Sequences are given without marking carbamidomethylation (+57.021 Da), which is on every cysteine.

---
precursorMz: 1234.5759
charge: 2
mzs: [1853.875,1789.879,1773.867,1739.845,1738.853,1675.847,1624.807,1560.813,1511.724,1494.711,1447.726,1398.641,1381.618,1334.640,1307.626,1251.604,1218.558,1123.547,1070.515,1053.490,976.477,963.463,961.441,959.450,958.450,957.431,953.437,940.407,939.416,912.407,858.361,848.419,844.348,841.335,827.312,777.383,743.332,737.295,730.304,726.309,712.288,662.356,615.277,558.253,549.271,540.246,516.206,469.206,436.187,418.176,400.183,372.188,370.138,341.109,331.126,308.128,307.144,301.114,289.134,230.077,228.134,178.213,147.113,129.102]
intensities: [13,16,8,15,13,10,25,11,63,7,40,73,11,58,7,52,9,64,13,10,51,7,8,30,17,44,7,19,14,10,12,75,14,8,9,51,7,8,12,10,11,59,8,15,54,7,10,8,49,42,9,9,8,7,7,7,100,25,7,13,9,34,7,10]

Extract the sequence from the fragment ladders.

Precursor neutral mass is 2467.137 Da (m/z 1234.5759, charge state 2+).

y series, C-terminal end first, starting from the mass of water plus a proton (19.018):
y1 147.113: +128.095 = K
y2 307.144: +160.031 = C(+57.02)
y3 436.187: +129.043 = E
y4 549.271: +113.084 = L/I
y5 662.356: +113.085 = L/I
y6 777.383: +115.027 = D
y7 848.419: +71.036 = A
y8 976.477: +128.058 = Q
y9 1123.547: +147.070 = F
y10 1251.604: +128.057 = Q
y11 1398.641: +147.037 = M(+15.99)
y12 1511.724: +113.083 = L/I
y13 1624.807: +113.083 = L/I
y14 1738.853: +114.046 = N
y15 1853.875: +115.022 = a gap consistent with D
Step from the last y ion to MH+: 614.27 = a stretch that the mass alone does not identify

b fragments, read from the N-terminus, starting with one proton (1.007):
b(n) 400.183: +399.176 = a stretch that the mass alone does not identify
b(n) 615.277: +215.094 = a gap that may be N + T, or Q + S (this step gives no order)
b(n) 730.304: +115.027 = a gap consistent with D
b(n) 844.348: +114.044 = N
b(n) 957.431: +113.083 = L/I
b(n) 1070.515: +113.084 = L/I

These singly charged ions give only part of the sequence: [gap 399.176][gap 215.094][gap 115.027]NLLM[Oxidation]QFQADLLECK. I and L are not distinguished.

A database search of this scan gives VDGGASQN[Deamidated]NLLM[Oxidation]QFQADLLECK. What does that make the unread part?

399.176 Da is VDGGA, whose residues add up to 399.175.
215.094 Da is SQ, whose residues add up to 215.091.
115.027 Da is N[Deamidated], whose residues add up to 115.027.
Peptide mass: 2467.136 Da (calculated).

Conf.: 0.90
Close rivals: VDGGASQNN[Deamidated]LLM[Oxidation]QFQADLLECK (0.05)
Peak assignments for the leading candidate: [(129.102, "y1-H2O+"), (147.113, "y1+"), (228.134, "int(NL)"), (230.077, "int(N[Deamidated]N)"), (289.134, "y2-H2O+"), (301.114, "int(DGGA)"), (307.144, "y2+"), (331.126, "int(SQN[Deamidated])"), (372.188, "a5+"), (400.183, "b5+"), (418.176, "y3-H2O+"), (436.187, "y3+"), (469.206, "b6-H2O+"), (549.271, "y4+"), (615.277, "b7+"), (662.356, "y5+"), (712.288, "b8-H2O+"), (730.304, "b8+"), (777.383, "y6+"), (827.312, "b9-NH3+"), (844.348, "b9+"), (848.419, "y7+"), (939.416, "b10-H2O+"), (940.407, "b10-NH3+"), (957.431, "b10+"), (959.450, "y8-NH3+"), (976.477, "y8+"), (1053.490, "b11-NH3+"), (1070.515, "b11+"), (1123.547, "y9+"), (1251.604, "y10+"), (1334.640, "y11-CH4SO+"), (1381.618, "y11-NH3+"), (1398.641, "y11+"), (1447.726, "y12-CH4SO+"), (1494.711, "y12-NH3+"), (1511.724, "y12+"), (1560.813, "y13-CH4SO+"), (1624.807, "y13+"), (1738.853, "y14+"), (1739.845, "y14+ iso1"), (1789.879, "y15-CH4SO+"), (1853.875, "y15+")]